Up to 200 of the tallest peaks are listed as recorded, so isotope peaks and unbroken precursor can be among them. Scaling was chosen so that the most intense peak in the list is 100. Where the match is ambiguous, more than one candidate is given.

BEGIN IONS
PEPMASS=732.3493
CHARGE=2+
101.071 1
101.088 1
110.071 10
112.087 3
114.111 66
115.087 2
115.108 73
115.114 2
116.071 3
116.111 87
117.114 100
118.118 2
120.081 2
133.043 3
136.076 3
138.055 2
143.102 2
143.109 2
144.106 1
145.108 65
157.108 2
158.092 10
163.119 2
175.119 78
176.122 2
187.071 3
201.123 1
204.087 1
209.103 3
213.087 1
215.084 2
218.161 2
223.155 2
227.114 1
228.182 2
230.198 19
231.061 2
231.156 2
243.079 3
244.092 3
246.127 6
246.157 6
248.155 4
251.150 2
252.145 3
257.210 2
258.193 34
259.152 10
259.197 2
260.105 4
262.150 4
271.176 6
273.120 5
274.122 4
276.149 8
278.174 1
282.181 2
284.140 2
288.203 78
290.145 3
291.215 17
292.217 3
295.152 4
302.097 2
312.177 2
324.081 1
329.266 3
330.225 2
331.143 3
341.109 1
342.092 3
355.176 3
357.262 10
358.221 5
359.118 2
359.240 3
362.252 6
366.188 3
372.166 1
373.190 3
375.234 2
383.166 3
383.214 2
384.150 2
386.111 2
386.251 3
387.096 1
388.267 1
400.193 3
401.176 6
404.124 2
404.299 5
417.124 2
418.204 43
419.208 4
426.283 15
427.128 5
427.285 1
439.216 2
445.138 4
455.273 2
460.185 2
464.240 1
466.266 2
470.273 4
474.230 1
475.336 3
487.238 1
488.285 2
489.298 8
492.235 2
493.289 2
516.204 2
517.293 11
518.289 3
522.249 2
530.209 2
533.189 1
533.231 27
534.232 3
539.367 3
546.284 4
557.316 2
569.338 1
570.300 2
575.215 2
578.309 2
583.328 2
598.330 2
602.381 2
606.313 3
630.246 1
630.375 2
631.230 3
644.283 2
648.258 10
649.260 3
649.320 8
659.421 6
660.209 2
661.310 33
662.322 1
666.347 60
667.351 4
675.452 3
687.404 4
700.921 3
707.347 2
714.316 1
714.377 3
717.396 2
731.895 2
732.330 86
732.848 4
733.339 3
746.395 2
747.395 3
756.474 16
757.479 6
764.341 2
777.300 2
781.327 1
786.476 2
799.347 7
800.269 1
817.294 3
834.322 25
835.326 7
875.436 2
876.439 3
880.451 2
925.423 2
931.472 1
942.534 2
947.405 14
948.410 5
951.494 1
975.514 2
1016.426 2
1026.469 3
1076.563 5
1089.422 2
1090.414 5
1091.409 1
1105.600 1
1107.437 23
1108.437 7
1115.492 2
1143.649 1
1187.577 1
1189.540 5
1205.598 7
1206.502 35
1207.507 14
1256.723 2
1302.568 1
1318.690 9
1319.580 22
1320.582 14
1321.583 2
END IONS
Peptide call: [iTRAQ4plex]-IVC[Carbamidomethyl]LGEDDQDR [very strong, 99%]
Modifications: an iTRAQ 4-plex tag on the N-terminus and carbamidomethylation on C3
Calculated monoisotopic mass: 1462.6844 Da
Mass error: -0.2 ppm
Matched intensity: 56%
Bond coverage: 10 of 10
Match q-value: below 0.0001
Source protein: Kinesin-like protein KIF9 (Kif9, Q9WV04)
Species: Mus musculus
Neutral mass: 1462.684 Da
Peak assignments: imm Q (101.071); imm R-NH3 (112.087); reporter (114.111); reporter (115.108); reporter (115.114); reporter (116.111); reporter (117.114); reporter+i (118.118); imm C(cam) (133.043); whole tag (145.108); y_1-H2O (157.108); y_1-NH3 (158.092); y_1 (175.119); y_1+i (176.122); internal-GE (187.071); a_1 (230.198); internal-DD (231.061); internal-DQ (244.092); internal-C[Carbamidomethyl]L-CO (246.127); b_1 (258.193); b_1+i (259.197); internal-VC[Carbamidomethyl] (260.105); y_2-NH3 (273.120); internal-C[Carbamidomethyl]L (274.122); y_2 (290.145); internal-GED (302.097); a_2 (329.266); internal-C[Carbamidomethyl]LG (331.143); b_2 (357.262); internal-DDQ (359.118); internal-VC[Carbamidomethyl]L (373.190); y_3-H2O (400.193); y_3-NH3 (401.176); internal-GEDD (417.124); y_3 (418.204); y_3+i (419.208); internal-C[Carbamidomethyl]LGE (460.185); a_3 (489.298); y_4-NH3 (516.204); b_3 (517.293); y_4 (533.231); y_4+i (534.232); a_4 (602.381); y_5-H2O (630.246); b_4 (630.375); y_5-NH3 (631.230); y_5 (648.258); y_5+i (649.260); b_5 (687.404); y_6 (777.300); y_7-NH3 (817.294); y_7 (834.322); y_7+i (835.326); b_7 (931.472); y_8 (947.405); y_8+i (948.410); y_9-H2O (1089.422); y_9-NH3 (1090.414); y_9-NH3+i (1091.409); y_9 (1107.437); y_9+i (1108.437); y_10 (1206.502); y_10+i (1207.507)

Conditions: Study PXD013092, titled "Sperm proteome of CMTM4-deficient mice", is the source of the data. Sampled organism(s): Mus musculus. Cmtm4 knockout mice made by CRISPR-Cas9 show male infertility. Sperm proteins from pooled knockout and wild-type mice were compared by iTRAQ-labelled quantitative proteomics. The sample: material: sperm; itraq mix: Cmtm4 knockout and wild type. The protease used was trypsin. Instrument for these spectra: Q Exactive.